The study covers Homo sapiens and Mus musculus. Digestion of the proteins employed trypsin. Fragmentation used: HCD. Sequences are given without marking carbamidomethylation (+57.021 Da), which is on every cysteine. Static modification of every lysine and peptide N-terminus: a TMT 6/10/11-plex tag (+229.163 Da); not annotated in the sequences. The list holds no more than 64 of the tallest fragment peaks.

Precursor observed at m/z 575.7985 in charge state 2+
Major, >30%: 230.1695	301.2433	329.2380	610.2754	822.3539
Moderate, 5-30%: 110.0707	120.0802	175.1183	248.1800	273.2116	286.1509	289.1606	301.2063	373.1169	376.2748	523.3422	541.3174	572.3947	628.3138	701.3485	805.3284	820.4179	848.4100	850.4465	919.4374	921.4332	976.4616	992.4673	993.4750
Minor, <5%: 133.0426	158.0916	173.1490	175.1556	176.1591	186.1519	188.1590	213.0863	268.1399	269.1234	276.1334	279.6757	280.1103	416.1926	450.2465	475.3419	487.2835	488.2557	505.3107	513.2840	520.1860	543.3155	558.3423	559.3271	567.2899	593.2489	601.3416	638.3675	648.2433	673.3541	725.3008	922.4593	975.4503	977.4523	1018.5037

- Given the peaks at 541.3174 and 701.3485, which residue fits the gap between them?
  Gap of 160.0311 observed, consistent with residue mass 160.0306 for cysteine (C) with carbamidomethylation.

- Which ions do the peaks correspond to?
  y1 +R at 175.1183 | y3 +FQ at 450.2465 | y4 +C at 610.2754 | y5 +D at 725.3008 | y6 +P at 822.3539 | b1 +V at 329.2380 | b3 +PD at 541.3174 | b4 +C at 701.3485 | b5 +F at 848.4100 | y1-NH3 at 158.0916 | y2-NH3 at 286.1509 | y4-NH3 at 593.2489 | y6-NH3 at 805.3284 | a1 at 301.2433 | a4 at 673.3541 | a5 at 820.4179 | PD internal at 213.0863 | FQ internal at 276.1334 | PDC internal at 373.1169 | PDCF internal at 520.1860 | PDCFQ internal at 648.2433 | immonium F at 120.0802 | immonium C(cam) at 133.0426 | intact tag at 230.1695

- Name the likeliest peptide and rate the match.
  #1 VPDCFQR (confidence 0.99)
Probably co-isolated: ISECEAVHPVK (3+, m/z 576.32): y1 at 376.2748 | y2 at 475.3419 | b3 at 559.3271 | y3 at 572.3947 | b6 at 919.4374 | b7 at 1018.5037